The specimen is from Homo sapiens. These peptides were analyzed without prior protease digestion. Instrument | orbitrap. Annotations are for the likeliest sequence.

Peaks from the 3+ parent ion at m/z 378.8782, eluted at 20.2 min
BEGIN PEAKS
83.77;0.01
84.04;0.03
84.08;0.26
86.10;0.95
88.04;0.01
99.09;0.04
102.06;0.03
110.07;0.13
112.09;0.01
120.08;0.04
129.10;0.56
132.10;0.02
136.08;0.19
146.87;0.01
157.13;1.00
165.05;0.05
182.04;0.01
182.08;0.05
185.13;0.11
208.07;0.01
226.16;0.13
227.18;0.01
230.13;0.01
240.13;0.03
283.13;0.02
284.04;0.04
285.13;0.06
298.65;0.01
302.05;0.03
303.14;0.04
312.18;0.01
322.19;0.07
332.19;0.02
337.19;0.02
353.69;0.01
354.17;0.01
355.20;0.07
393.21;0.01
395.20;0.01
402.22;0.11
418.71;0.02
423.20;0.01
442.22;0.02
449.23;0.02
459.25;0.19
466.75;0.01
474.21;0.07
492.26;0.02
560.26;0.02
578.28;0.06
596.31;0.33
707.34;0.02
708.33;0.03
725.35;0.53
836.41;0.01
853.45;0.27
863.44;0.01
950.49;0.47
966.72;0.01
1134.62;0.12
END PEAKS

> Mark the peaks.
y2 322.19 | y3 459.25 | y3^2 230.13 | y4 596.31 | y4^2 298.65 | y5 725.35 | y6 853.45 | y7 950.49 | y8^3 355.20 | b2 185.13 | y3-NH3 442.22 | y5-H2O 707.34 | y5-NH3 708.33 | y5-H2O^2 354.17 | y6-NH3^2 418.71 | y7-H2O^2 466.75 | a2 157.13 | precursor 1134.62 | internal-PK 226.16 | internal-KEH 395.20 | internal-PKEH 492.26 | internal-EHHR 560.26 | Imm-E-H2O 84.04 | Imm-K-NH3 84.08 | Imm-L/I 86.10 | Imm-E 102.06 | Imm-H 110.07 | Imm-R-NH3 112.09 | Imm-F 120.08

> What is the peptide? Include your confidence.
AIPKEHHRF
Probability: 0.99